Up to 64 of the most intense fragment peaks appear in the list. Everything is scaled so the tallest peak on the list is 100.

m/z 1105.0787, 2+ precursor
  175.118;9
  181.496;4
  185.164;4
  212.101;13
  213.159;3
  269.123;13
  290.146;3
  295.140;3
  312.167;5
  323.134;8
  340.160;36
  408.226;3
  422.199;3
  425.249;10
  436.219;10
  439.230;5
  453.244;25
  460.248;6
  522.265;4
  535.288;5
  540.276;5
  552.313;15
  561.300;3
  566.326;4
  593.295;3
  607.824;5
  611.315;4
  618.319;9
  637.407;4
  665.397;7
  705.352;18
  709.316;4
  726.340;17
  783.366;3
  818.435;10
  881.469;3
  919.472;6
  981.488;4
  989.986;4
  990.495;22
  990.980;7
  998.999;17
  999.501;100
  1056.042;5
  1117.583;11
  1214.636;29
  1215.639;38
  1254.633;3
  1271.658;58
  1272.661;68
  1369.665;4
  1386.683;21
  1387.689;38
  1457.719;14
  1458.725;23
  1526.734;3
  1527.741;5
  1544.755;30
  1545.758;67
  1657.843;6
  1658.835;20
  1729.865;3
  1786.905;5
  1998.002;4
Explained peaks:
175.118 y1 +R
290.146 y2 +D
460.248 y4 +GI
561.300 y5 +T
618.319 y6 +G
705.352 y7 +S
818.435 y8 +L
1117.583 y11 +PTT
1214.636 y12 +P
607.824 y12^2+
1271.658 y13 +G
1386.683 y14 +D
1457.719 y15 +A
1544.755 y16 +S
1657.843 y17 +I
998.999 y21^2+
213.159 b2 +VL
552.313 b6
665.397 b7 +I
1254.633 y13-17
1369.665 y14-17
1526.734 y16-18
989.986 y21-18^2+
535.288 b6-17
1272.661 b14-18
185.164 a2
212.101 internal-PN
269.123 internal-PNG
340.160 internal-PNGA
453.244 internal-PNGAI
540.276 internal-PNGAIS
1215.639 y12 M+1
1458.725 y15 M+1
1527.741 y16-18 M+1
Interpretation: VLPNGAISADGPPTTLSGTGIDR (confidence 0.99)
Modified residues: none; Chemical formula: C94H157N27O34; Share of listed intensity explained: 58%; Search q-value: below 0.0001; Neutral mass: 2208.143 Da; Residues whose order the peaks leave open: V1-L2, P3-A6, P13-T15, G20-I21

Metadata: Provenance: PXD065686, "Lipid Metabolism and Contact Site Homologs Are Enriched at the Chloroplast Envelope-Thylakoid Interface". This sample is of Lathyrus oleraceus origin. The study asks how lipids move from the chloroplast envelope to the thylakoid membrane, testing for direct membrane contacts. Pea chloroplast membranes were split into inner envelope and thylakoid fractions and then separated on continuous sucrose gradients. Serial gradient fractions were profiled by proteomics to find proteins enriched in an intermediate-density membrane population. The sample: material: chloroplast membrane fraction; extract: sucrose gradient membrane fraction, in-gel tryptic digest. The enzyme used for digestion was trypsin. Data were collected on Orbitrap Eclipse.